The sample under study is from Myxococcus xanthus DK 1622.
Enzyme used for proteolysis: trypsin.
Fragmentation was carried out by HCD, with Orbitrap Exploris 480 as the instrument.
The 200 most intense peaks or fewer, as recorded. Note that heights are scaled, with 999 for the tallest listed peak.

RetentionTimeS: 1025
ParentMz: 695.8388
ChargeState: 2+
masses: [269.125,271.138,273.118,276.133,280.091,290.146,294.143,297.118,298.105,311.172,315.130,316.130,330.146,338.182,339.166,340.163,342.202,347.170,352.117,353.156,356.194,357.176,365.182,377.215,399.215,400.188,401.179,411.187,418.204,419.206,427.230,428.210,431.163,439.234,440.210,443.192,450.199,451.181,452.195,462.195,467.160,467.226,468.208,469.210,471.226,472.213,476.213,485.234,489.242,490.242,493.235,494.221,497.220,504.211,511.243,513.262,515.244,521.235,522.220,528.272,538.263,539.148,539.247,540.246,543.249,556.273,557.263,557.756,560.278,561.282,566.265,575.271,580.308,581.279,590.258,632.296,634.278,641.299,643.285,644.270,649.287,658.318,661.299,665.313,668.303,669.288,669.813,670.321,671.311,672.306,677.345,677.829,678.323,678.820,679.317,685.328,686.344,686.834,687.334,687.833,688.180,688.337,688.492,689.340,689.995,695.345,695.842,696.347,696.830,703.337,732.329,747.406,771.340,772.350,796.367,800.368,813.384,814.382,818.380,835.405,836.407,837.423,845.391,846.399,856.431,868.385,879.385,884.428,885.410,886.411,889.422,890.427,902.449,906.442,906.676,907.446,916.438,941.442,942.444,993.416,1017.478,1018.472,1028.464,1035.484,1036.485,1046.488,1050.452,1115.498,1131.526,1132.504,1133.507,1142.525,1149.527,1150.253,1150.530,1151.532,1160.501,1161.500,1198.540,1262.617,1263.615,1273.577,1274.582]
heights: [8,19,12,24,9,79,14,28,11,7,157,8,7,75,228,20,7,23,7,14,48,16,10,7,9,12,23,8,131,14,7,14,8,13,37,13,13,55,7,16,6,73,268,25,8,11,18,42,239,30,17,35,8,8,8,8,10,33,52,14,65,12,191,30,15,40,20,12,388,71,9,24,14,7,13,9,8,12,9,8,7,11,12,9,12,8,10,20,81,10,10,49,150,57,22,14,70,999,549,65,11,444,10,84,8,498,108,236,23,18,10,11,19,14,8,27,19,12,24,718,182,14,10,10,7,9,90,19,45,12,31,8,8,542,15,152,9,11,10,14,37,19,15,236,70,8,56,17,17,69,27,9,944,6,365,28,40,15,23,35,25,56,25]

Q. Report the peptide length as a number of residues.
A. It has 12 residues.

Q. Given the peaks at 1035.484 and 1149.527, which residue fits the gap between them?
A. The gap equals 114.043 and corresponds to asparagine (N), which has a residue mass of 114.043.

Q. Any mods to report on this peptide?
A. No, none.

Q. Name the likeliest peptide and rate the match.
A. QINEAFQAAQDR [firm]

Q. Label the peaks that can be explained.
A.
290.146	y2
418.204	y3
489.242	y4
560.278	y5
835.405	y7
906.442	y8
1035.484	y9
1149.527	y10
575.271	y10++
1262.617	y11
356.194	b3
485.234	b4
556.273	b5
703.337	b6
273.118	y2-NH3
401.179	y3-NH3
471.226	y4-H2O
472.213	y4-NH3
543.249	y5-NH3
670.321	y6-H2O
671.311	y6-NH3
818.380	y7-NH3
889.422	y8-NH3
1017.478	y9-H2O
1131.526	y10-H2O
1132.504	y10-NH3
566.265	y10-H2O++
338.182	b3-H2O
339.166	b3-NH3
467.226	b4-H2O
468.208	b4-NH3
538.263	b5-H2O
539.247	b5-NH3
685.328	b6-H2O
813.384	b7-H2O
884.428	b8-H2O
885.410	b8-NH3
1198.540	b11-H2O
686.834	precursor-H2O++
695.842	precursor++
271.138	int QAA
276.133	int FQ
297.118	int NEA-H2O
315.130	int NEA
347.170	int AFQ
357.176	int INE
462.195	int NEAF
476.213	int EAFQ
316.130	int NEA isotope
419.206	y3 isotope
469.210	b4-NH3 isotope
490.242	y4 isotope
540.246	b5-NH3 isotope
561.282	y5 isotope
687.334	precursor-H2O++ isotope
687.833	precursor-H2O++ 2nd isotope
814.382	b7-H2O isotope
836.407	y7 isotope
886.411	b8-NH3 isotope
890.427	y8-NH3 isotope
907.446	y8 isotope
1036.485	y9 isotope
1133.507	y10-NH3 isotope
1150.530	y10 isotope
1151.532	y10 2nd isotope
1263.615	y11 isotope

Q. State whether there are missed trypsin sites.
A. None present.